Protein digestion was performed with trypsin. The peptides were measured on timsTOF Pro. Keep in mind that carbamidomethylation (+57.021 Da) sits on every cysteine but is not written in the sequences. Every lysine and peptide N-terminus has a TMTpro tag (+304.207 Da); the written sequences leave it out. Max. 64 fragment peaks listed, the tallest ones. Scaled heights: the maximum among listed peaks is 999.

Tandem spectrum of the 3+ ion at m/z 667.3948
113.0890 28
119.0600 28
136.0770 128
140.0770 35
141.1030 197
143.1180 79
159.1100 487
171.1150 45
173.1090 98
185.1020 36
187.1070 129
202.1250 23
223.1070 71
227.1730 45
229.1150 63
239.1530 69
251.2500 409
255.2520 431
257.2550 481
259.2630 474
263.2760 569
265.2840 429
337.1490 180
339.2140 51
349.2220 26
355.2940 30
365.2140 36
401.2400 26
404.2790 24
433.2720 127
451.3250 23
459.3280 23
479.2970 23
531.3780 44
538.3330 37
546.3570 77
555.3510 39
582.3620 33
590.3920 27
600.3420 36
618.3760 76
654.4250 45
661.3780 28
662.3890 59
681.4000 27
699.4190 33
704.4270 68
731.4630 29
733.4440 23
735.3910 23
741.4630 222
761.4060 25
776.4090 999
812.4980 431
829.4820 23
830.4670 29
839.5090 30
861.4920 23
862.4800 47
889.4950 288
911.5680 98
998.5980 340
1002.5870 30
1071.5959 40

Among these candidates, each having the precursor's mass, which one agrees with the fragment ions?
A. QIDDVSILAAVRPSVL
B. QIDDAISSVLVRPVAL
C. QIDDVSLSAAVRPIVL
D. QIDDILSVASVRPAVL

Option D. Matched b and y ions stand at 6 for A, 6 for B, 4 for C and 11 for D.

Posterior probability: 99%
Assigned peaks: b1 (433.2720), y5-NH3 (538.3330), b2 (546.3570), y6 (654.4250), b3 (661.3780), y7 (741.4630), b4 (776.4090), y8 (812.4980), b5 (889.4950), y9 (911.5680), y10 (998.5980), b6 (1002.5870), b7-H2O (1071.5959)